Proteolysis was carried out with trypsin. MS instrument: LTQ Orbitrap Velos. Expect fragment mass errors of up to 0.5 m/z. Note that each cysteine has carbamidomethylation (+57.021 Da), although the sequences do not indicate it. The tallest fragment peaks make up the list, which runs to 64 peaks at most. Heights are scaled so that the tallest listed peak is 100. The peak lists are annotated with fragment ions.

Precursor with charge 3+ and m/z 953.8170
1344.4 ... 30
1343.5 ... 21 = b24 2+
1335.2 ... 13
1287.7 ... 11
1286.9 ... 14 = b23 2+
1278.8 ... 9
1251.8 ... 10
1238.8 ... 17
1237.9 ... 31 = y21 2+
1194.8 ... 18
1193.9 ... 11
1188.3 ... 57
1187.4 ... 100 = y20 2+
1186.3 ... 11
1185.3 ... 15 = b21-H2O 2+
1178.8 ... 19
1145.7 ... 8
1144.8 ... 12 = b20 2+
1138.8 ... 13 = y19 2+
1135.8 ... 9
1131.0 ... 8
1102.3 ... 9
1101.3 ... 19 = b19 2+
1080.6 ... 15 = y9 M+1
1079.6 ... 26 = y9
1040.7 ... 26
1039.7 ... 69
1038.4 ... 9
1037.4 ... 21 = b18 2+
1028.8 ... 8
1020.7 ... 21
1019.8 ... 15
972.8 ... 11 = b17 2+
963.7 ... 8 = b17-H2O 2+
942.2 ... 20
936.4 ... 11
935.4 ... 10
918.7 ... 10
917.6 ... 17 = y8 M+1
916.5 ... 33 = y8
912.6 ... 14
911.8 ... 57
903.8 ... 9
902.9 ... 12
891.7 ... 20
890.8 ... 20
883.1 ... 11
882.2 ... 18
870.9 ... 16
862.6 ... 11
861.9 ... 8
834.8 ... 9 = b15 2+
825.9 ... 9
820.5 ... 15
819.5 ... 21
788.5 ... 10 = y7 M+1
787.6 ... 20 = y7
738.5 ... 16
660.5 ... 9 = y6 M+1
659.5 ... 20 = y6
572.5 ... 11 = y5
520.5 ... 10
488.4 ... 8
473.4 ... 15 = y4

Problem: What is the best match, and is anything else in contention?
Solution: GTNLTPEQALDRLEELYEQSVNALR, 99%

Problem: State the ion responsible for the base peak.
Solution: The signal at m/z 1187.4 corresponds to y20 2+, namely the last 20 residues (PEQALDRLEELYEQSVNALR), charge 2+.

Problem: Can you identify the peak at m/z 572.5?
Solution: At m/z 572.5 the ion is y5, which denotes the last 5 residues (VNALR), charge 1+.

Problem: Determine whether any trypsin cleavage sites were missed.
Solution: 1, on the C-terminal side of R12.

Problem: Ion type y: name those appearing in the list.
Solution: y4, y5, y6, y7, y8, y9, y19, y20 and y21.